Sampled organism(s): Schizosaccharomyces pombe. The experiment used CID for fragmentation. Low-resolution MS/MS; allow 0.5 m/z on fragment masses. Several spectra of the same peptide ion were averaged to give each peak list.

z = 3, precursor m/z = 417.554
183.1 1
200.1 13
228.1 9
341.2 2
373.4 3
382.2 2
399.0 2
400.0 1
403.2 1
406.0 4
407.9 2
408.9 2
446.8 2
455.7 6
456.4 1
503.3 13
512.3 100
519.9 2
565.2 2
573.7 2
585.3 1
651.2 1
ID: NIISHTPDPTR
Probability correct: 99%
Mods: none
Explained intensity: 84%
Cleavages seen: 4 of 10
Protein's organism: Schizosaccharomyces pombe
Stretches of unproven order: N1-I2, S4-T6, D8-R11
Fragment annotation: 200.1 [a2], 228.1 [b2], 382.2 [b7++], 455.7 [y8++], 503.3 [y9-H2O++], 512.3 [y9++], 585.3 [y5]